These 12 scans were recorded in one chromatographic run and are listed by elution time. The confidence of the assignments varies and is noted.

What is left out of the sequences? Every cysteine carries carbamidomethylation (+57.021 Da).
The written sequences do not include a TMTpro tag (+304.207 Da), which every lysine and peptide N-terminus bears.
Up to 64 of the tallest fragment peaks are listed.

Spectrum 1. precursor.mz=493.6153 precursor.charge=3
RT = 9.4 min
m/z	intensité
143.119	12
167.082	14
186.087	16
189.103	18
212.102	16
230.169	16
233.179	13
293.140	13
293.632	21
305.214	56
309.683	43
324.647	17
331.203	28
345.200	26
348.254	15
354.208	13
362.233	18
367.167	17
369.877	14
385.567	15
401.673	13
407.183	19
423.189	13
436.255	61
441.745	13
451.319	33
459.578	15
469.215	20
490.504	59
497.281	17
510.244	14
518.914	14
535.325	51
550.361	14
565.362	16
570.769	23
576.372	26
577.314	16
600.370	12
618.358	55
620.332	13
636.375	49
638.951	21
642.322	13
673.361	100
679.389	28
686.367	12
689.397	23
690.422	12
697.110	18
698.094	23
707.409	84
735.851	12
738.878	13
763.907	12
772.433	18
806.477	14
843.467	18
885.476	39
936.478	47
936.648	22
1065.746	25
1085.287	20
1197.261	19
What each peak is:
673.36,y(7)
707.41,b(4)
436.26,b(1)
305.21,cleaved tag
618.36,b(3)-H2O
535.33,b(2)
636.38,b(3)
689.40,b(4)-H2O
843.47,y(9)
772.43,y(8)
497.28,y(5)-H2O
806.48,b(5)
Sequence: MVTAVASALS(-h2o)SR [20%] / MVTAVAS(-h2o)ALSSR [15%] / something else [65%]
The peaks do not settle the modification site.

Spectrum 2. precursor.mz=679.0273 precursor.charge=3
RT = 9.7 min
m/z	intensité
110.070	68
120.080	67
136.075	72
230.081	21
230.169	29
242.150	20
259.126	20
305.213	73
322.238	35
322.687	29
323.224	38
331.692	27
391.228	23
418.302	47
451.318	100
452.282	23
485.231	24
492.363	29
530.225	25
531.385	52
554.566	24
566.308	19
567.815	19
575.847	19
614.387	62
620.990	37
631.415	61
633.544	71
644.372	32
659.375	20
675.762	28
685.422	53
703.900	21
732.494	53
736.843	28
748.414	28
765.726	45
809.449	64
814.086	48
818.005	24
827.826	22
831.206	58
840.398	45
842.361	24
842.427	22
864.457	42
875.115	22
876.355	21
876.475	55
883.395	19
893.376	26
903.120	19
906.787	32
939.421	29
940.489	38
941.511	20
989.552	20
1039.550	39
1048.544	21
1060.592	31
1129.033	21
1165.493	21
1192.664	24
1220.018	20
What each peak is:
451.32,y(1)
305.21,cleaved tag
136.08,immonium Y
120.08,immonium F
809.45,b(5)
614.39,y(2)
685.42,y(3)
1039.55,b(7)
940.49,b(6)
644.37,b(4)-H2O
Sequence: GVNSFMVYM(ox)AYK at M+1 [99%]

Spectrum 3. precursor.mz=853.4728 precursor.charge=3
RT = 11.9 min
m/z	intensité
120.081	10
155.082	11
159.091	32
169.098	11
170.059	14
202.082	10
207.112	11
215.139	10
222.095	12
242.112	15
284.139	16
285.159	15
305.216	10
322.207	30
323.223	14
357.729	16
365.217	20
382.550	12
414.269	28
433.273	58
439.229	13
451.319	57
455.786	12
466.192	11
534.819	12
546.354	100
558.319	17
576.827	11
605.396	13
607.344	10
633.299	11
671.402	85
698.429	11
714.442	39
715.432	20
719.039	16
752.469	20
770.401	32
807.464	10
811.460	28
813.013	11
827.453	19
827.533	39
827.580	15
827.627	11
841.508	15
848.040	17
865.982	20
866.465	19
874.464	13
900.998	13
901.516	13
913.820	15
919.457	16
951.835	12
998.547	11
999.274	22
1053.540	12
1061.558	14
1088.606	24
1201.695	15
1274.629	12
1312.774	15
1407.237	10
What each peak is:
546.35,b(2)
671.40,y(3)
433.27,b(1)
451.32,y(1)
827.53,b(5)
714.44,b(4)
159.09,immonium W
1088.61,b(7)
1201.70,b(8)
305.22,cleaved tag
Sequence: QIPAITCIQSQ(deam)WRGYK [50%] / QIPAITCIQ(deam)SQWRGYK [40%] / something else [10%]

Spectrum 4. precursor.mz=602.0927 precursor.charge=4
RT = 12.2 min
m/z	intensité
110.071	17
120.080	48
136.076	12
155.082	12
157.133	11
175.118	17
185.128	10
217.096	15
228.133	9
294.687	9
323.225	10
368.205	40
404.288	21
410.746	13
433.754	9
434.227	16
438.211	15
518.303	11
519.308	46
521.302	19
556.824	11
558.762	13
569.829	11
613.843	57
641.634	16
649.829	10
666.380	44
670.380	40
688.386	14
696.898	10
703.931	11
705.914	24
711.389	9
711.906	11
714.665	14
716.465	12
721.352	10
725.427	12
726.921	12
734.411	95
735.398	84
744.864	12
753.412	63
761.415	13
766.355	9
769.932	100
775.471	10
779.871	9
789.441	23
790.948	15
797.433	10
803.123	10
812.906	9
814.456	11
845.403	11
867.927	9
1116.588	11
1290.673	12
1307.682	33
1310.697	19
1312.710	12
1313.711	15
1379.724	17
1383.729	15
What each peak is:
769.93,y(12)(2+)
734.41,y(11)(2+)
735.40,b(4)-H2O
753.41,b(4)
613.84,y(8)(2+)
120.08,immonium F
519.31,b(2)
666.38,b(3)
670.38,y(9)(2+)
705.91,y(10)(2+)
404.29,b(1)
521.30,y(6)(2+)
175.12,y(1)
761.42,y(12)-NH3(2+)
410.75,y(4)-NH3(2+)
556.82,y(7)(2+)
157.13,internal-LA-CO
185.13,internal-LA
696.90,y(10)-H2O(2+)
228.13,internal-LN
Sequence: VDFSLAGALNAGFKETR at M+1 [99%]

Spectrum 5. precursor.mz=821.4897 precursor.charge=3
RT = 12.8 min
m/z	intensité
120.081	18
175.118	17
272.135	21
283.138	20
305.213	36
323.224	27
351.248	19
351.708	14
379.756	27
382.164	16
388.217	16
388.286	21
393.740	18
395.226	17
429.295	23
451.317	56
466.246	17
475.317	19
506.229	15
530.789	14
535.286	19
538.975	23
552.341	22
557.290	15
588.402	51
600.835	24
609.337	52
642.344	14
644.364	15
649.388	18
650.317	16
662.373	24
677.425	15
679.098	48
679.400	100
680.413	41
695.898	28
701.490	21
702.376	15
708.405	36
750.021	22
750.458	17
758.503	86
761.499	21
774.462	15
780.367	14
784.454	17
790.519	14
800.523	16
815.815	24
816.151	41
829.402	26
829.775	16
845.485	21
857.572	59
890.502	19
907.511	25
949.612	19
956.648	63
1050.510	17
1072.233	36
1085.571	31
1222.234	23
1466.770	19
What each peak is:
679.40,y(3)
758.50,b(5)
956.65,b(7)
857.57,b(6)
451.32,y(1)
609.34,y(8)-H2O(2+)
588.40,b(3)
816.15,prec-NH3(3+) iso1
305.21,cleaved tag
907.51,y(5)
815.82,prec-NH3(3+)
662.37,y(3)-NH3
701.49,b(4)
475.32,b(2)
649.39,b(10)-NH3(2+)
Sequence: LGIIGVVN(deam)RSQLDINNK [60%] / LGIIGVVNRSQ(deam)LDINNK [30%]

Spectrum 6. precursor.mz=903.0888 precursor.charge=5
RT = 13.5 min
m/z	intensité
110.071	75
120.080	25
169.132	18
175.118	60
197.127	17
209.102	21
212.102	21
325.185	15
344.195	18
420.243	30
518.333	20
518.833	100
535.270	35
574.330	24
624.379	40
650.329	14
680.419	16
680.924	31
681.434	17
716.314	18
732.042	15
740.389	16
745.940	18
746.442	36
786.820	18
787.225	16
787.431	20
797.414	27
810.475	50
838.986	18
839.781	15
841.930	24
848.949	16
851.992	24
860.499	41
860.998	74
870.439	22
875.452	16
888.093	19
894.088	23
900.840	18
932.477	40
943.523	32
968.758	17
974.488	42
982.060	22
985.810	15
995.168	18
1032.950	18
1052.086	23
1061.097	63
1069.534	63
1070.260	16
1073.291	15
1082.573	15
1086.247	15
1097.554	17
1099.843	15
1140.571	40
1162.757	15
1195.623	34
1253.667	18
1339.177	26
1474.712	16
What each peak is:
518.83,b(4)(2+)
110.07,immonium H
861.00,b(10)(2+)
1061.10,b(14)(2+)
1069.53,y(10)
175.12,y(1)
810.48,b(9)(2+)
974.49,y(19)(2+)
624.38,b(6)(2+)
1140.57,y(11)
932.48,y(9)
746.44,b(8)(2+)
535.27,y(10)(2+)
1195.62,y(23)(2+)
943.52,b(21)(3+)
680.92,b(7)(2+)
420.24,b(1)
797.41,y(23)(3+)
1339.18,y(26)(2+)
120.08,immonium F
851.99,b(10)-H2O(2+)
841.93,y(16)(2+)
1052.09,b(14)-H2O(2+)
870.44,y(17)(2+)
982.06,b(12)(2+)
212.10,internal-PN
209.10,internal-HA
1253.67,y(12)
900.84,b(19)(3+)
344.20,internal-PVF
169.13,internal-PV-CO
197.13,internal-PV
1097.55,y(21)(2+)
875.45,y(8)
732.04,y(21)(3+)
325.19,internal-PNL
Sequence: DAIKPNLMQTLEGTPVFVHAGPFANIAHGNSSIIADR at M+1 [99%]

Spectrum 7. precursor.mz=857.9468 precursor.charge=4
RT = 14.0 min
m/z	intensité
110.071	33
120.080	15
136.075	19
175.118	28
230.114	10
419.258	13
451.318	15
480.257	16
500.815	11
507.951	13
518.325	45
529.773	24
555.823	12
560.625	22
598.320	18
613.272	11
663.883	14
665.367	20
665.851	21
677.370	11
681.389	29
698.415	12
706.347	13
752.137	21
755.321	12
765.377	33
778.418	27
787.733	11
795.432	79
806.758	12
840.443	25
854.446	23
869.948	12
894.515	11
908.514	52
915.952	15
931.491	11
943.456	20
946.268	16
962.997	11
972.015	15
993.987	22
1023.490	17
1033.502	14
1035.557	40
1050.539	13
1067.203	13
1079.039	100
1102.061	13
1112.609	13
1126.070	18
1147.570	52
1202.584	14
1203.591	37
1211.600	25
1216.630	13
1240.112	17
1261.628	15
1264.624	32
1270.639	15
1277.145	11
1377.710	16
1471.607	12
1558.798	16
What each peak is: nothing assigned
Sequence: no reliable match

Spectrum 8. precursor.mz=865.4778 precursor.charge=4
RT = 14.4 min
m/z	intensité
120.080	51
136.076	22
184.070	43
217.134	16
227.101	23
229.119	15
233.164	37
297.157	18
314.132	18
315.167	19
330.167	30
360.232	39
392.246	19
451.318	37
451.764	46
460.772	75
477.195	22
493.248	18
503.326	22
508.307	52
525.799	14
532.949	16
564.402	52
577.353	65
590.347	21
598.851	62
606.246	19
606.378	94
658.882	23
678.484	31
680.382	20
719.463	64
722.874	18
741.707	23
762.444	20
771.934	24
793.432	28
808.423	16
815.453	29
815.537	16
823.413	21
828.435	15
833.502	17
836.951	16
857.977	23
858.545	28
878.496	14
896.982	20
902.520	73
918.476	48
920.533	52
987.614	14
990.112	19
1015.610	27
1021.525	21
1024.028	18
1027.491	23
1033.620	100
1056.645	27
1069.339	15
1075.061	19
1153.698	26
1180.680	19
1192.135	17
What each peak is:
1033.62,b(7)
606.38,b(3)
902.52,b(6)-H2O
719.46,b(4)
564.40,y(2)
920.53,b(6)
120.08,immonium F
451.32,y(1)
330.17,internal-LTD
1015.61,b(7)-H2O
477.20,internal-YSPE
136.08,immonium Y
315.17,internal-INS
392.25,b(1)
1180.68,b(8)
314.13,internal-SPE
297.16,internal-INS-H2O
833.50,b(5)
Sequence: STLINSLFLTDLYSPEYPGPSHRIK at M+2 [90%]

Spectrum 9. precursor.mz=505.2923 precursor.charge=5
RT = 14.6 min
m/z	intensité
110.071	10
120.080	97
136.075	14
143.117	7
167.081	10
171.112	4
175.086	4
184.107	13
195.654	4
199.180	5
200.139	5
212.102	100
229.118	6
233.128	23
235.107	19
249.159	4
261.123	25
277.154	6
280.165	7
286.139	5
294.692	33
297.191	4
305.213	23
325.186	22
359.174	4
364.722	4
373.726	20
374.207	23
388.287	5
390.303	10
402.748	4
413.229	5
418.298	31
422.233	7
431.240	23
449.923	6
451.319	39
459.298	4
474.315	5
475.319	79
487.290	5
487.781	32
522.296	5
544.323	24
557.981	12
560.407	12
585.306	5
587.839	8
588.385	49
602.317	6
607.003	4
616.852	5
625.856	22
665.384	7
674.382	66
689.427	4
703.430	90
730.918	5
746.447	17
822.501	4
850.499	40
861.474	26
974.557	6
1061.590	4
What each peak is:
212.10,internal-PN
120.08,immonium F
703.43,b(4)
475.32,b(2)
674.38,y(9)(2+)
850.50,b(5)
451.32,y(1)
294.69,y(2)(2+)
487.78,y(6)(2+)
418.30,b(1)
861.47,y(5)
261.12,internal-PY
544.32,y(7)(2+)
431.24,y(5)(2+)
374.21,internal-LPY
305.21,cleaved tag
233.13,internal-PY-CO
625.86,y(8)(2+)
325.19,internal-PNL
373.73,y(4)(2+)
746.45,y(4)
136.08,immonium Y
184.11,internal-PN-CO
557.98,y(12)(3+)
560.41,a(3)
110.07,immonium H
390.30,a(1)
422.23,y(5)-H2O(2+)
143.12,internal-GL-CO
449.92,y(9)(3+)
602.32,internal-PYLID
229.12,internal-LD
277.15,internal-YL
974.56,y(6)
616.85,y(8)-H2O(2+)
286.14,internal-GLD
487.29,internal-LPYL
730.92,y(10)(2+)
585.31,internal-PNLPY
1061.59,b(7)
607.00,y(13)(3+)
689.43,y(3)
822.50,a(5)
359.17,internal-FPN
249.16,internal-YL-CO
171.11,internal-GL
364.72,y(4)-H2O(2+)
Sequence: LGLDFPNLPYLIDGTHK at M+1 [99%]

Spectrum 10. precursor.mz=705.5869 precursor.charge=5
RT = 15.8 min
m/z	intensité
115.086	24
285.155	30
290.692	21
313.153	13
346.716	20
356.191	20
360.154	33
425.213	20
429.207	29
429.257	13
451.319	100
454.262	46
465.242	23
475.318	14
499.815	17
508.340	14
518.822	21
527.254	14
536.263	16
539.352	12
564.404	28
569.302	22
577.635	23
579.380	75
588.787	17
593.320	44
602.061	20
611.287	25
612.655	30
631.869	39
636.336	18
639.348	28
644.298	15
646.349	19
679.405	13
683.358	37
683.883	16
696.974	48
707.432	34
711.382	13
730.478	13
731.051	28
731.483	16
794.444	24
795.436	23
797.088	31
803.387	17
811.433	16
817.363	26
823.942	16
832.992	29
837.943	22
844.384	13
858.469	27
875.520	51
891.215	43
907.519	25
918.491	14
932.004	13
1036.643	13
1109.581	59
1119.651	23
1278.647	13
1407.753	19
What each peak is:
451.32,y(1)
579.38,y(3)
707.43,y(5)
285.16,internal-AAAA
907.52,b(5)
794.44,b(4)
1119.65,y(11)
837.94,b(13)-H2O(2+)
811.43,b(12)(2+)
679.41,b(3)
Sequence: FQVDLVSEN(deam)AGRAAAAAAAAAAAAAAAGAGAGAK at M+2 [35%] / something else [65%]

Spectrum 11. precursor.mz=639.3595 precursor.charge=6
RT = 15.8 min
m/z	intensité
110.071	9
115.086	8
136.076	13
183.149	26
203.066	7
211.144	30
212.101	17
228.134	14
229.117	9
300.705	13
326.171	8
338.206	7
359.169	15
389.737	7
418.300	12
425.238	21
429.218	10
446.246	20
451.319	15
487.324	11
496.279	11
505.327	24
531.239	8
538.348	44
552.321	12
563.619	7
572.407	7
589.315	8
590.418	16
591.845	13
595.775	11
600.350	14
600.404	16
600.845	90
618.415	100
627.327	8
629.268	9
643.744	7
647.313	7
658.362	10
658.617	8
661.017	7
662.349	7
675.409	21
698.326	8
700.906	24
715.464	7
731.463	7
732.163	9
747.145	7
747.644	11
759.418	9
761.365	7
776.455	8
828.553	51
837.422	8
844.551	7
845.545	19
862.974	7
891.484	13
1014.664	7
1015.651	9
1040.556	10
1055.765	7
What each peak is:
618.42,b(3)
600.85,y(8)(2+)
828.55,b(5)
538.35,y(2)
211.14,internal-LP
183.15,internal-LP-CO
505.33,b(2)
700.91,y(10)(2+)
675.41,y(3)
425.24,internal-PLVD
446.25,y(5)(2+)
212.10,internal-PN
590.42,a(3)
600.40,b(3)-H2O
451.32,y(1)
359.17,internal-PNF
228.13,internal-LN
591.85,y(8)-H2O(2+)
891.48,y(5)
418.30,b(1)
552.32,y(7)(2+)
487.32,b(2)-H2O
759.42,y(4)-NH3
110.07,immonium H
229.12,internal-N(deam)L
776.46,y(4)
715.46,b(4)
203.07,internal-DS
338.21,y(3)(2+)
Sequence: ISLPLPNFSSLNLRETN(deam)LDSLPLVDTHSK at M+1 [35%] / ISLPLPNFSSLN(deam)LRETNLDSLPLVDTHSK at M+1 [30%] / ISLPLPN(deam)FSSLNLRETNLDSLPLVDTHSK at M+1 [25%]

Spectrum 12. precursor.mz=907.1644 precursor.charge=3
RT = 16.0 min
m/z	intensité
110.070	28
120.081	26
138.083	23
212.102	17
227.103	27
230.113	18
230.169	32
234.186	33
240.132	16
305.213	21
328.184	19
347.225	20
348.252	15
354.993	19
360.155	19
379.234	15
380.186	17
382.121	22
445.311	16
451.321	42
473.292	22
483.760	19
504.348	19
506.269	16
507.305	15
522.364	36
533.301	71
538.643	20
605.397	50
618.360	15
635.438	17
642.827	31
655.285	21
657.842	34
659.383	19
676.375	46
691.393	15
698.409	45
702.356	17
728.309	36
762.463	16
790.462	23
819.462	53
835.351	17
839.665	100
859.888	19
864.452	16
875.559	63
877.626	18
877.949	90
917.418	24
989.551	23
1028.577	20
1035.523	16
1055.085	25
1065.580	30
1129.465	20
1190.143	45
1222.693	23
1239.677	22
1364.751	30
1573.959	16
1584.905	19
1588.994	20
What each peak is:
819.46,b(5)
451.32,y(1)
522.36,y(2)
1065.58,b(7)
120.08,immonium F
1239.68,b(9)
305.21,cleaved tag
504.35,y(2)-H2O
635.44,y(3)
691.39,b(4)
Sequence: N(deam)AVTQFVSSMSASADVLALAK [80%] / something else [20%]

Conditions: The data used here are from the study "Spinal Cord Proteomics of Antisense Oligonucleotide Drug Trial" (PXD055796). The specimen is from Homo sapiens. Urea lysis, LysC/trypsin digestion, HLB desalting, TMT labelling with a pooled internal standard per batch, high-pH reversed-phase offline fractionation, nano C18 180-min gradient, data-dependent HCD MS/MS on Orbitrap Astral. The sample: run type: fraction series; material: spinal cord tissue; extract: high-pH reversed-phase peptide fraction; fraction: 28. Proteins were cut into peptides with trypsin. Instrument used: Orbitrap Astral. Fragmentation used: HCD.